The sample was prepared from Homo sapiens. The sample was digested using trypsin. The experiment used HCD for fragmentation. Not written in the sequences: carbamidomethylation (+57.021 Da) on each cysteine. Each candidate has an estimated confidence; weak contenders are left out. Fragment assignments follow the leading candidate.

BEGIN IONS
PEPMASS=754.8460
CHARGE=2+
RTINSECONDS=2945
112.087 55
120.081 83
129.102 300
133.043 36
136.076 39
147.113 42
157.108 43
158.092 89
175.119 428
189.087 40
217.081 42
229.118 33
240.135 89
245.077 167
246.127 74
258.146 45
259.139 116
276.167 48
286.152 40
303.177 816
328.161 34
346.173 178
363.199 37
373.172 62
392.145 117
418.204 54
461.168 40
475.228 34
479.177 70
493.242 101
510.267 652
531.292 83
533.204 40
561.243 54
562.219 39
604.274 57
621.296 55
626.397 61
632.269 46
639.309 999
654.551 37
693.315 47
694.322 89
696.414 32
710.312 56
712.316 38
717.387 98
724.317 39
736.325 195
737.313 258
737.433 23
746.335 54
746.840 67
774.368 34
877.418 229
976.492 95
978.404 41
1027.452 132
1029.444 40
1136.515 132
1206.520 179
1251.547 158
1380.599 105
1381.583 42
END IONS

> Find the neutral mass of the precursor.
Result 1507.677 Da; calc: (m/z − 1.00728) × 2.

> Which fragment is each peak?
112.087 [imm(R-NH3)]; 133.043 [imm(C(cam))]; 157.108 [y(1)-H2O+]; 158.092 [y(1)-NH3+]; 175.119 [y(1)+]; 240.135 [b(2)-H2O+]; 258.146 [b(2)+]; 286.152 [y(2)-NH3+]; 303.177 [y(2)+]; 373.172 [b(3)+]; 418.204 [y(3)+]; 531.292 [y(4)+]; 533.204 [b(4)+]; 604.274 [a(5)+]; 632.269 [b(5)+]; 717.387 [y(6)+]; 746.335 [p-NH3++]; 746.840 [p-NH3++ iso1]; 877.418 [y(7)+]; 976.492 [y(8)+]; 978.404 [b(8)+]; 1136.515 [y(9)+]; 1206.520 [b(10)+]; 1251.547 [y(10)+]; 1380.599 [y(11)+]

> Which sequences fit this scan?
KEN(deam)CVCSVIDQR [99%]